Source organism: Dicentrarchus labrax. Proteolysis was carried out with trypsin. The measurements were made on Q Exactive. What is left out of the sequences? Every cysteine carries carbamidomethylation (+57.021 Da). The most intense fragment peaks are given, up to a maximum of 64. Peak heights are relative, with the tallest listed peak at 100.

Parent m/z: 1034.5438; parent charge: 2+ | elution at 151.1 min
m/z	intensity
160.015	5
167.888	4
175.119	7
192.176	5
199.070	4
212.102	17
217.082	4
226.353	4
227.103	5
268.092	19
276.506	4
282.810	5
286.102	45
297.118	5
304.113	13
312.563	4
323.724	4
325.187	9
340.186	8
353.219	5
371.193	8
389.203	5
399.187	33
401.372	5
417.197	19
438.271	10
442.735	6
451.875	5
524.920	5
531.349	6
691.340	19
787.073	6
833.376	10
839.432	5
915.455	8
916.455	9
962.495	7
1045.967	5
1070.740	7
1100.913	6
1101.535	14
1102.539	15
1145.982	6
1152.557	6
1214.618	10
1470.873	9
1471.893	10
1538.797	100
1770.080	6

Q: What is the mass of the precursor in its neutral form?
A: The neutral mass is 2067.073 Da, from (m/z − 1.00728) × 2.

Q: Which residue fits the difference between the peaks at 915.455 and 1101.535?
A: A gap of 186.080 fits tryptophan (W), residue mass 186.079.

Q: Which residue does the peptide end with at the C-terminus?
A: Arginine [R].

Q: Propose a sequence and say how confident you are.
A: DTSLIPNILWFEYTVTR
Probability: 99%

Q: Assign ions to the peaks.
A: y1 (175.119); y7 (915.455); y8 (1101.535); y9 (1214.618); y12 (1538.797); b2 (217.082); b3 (304.113); b4 (417.197); b2-H2O (199.070); b3-H2O (286.102); b4-H2O (399.187); a4 (389.203); internal PN (212.102); internal IPN (325.187); internal LIPN (438.271); y7 M+1 (916.455); y8 M+1 (1102.539)

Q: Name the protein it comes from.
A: Dolichyldiphosphatase (dolpp1, A0A8C4IF16), residues 207 to 223.